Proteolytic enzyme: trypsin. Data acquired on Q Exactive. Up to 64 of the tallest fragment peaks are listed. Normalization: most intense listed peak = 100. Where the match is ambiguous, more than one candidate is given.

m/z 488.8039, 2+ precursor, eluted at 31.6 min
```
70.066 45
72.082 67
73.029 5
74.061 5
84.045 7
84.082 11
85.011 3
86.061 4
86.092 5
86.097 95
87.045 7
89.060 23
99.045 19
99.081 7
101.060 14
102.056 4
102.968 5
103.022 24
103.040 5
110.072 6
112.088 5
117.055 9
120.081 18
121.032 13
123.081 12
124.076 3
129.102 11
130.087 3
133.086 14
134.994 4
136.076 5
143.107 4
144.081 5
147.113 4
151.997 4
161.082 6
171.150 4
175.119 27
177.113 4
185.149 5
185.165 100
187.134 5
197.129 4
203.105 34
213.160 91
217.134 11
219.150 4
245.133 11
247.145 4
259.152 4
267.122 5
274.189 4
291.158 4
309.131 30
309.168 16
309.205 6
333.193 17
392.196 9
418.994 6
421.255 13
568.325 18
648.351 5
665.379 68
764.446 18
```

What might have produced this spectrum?
LVVPFFVR [very strong]

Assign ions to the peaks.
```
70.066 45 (P immonium)
72.082 67 (V immonium)
73.029 5 (?)
74.061 5 (?)
84.045 7 (?)
84.082 11 (?)
85.011 3 (?)
86.061 4 (?)
86.092 5 (?)
86.097 95 (L/I immonium)
87.045 7 (?)
89.060 23 (?)
99.045 19 (?)
99.081 7 (?)
101.060 14 (?)
102.056 4 (?)
102.968 5 (?)
103.022 24 (?)
103.040 5 (?)
110.072 6 (?)
112.088 5 (R-NH3 immonium)
117.055 9 (?)
120.081 18 (F immonium)
121.032 13 (?)
123.081 12 (?)
124.076 3 (?)
129.102 11 (?)
130.087 3 (?)
133.086 14 (?)
134.994 4 (?)
136.076 5 (?)
143.107 4 (?)
144.081 5 (?)
147.113 4 (?)
151.997 4 (?)
161.082 6 (?)
171.150 4 (?)
175.119 27 (y1)
177.113 4 (?)
185.149 5 (?)
185.165 100 (a2)
187.134 5 (?)
197.129 4 (internal-VP)
203.105 34 (?)
213.160 91 (b2)
217.134 11 (?)
219.150 4 (internal-FV-CO)
245.133 11 (?)
247.145 4 (internal-FV)
259.152 4 (?)
267.122 5 (?)
274.189 4 (y2)
291.158 4 (?)
309.131 30 (?)
309.168 16 (?)
309.205 6 (?)
333.193 17 (y5^2)
392.196 9 (internal-PFF)
418.994 6 (?)
421.255 13 (y3)
568.325 18 (y4)
648.351 5 (y5-NH3)
665.379 68 (y5)
764.446 18 (y6)
```

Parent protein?
histidine kinase (NITMOv2_0569, A0A0K2G7U8), residues 307 to 314.

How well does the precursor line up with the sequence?
By calculation the m/z is 488.8026, which means an error of +2.7 ppm.

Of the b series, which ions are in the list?
b2.

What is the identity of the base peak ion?
m/z 185.165 is a2: the first 2 residues (LV), charge 1+, minus CO.